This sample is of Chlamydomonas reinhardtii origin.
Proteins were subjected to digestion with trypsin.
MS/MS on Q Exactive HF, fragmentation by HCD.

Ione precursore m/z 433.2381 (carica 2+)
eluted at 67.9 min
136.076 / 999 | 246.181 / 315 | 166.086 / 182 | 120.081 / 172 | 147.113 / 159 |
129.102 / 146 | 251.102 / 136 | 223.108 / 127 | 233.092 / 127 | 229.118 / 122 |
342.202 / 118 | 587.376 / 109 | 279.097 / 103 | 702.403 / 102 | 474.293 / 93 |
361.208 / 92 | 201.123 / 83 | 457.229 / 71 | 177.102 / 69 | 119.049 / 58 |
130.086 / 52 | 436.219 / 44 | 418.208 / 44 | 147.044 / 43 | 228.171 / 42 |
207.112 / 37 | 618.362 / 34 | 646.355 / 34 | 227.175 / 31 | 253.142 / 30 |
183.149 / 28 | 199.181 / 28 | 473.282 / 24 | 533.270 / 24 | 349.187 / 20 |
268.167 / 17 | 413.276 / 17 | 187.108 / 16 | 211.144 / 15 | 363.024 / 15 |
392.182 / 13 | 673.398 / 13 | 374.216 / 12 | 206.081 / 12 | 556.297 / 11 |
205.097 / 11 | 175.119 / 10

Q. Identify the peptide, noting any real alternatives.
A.
1. YDILDVK [confident, 99%]

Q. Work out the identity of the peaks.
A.
- immonium Y, 136.076
- y2, 246.181
- y1, 147.113
- y1-H2O, 129.102
- a2, 251.102
- internal-DI, 229.118
- internal-DIL, 342.202
- y5, 587.376
- b2, 279.097
- y6, 702.403
- y4, 474.293
- y3, 361.208
- internal-DI-CO, 201.123
- internal-DILD, 457.229
- y1-NH3, 130.086
- y2-H2O, 228.171
- internal-IL, 227.175
- internal-IL-CO, 199.181
- b3, 392.182

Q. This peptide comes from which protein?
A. Dynein-1-beta heavy chain, flagellar inner arm I1 complex (DHC10, Q9MBF8), residues 479 to 485.

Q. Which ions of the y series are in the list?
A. y1, y2, y3, y4, y5 and y6.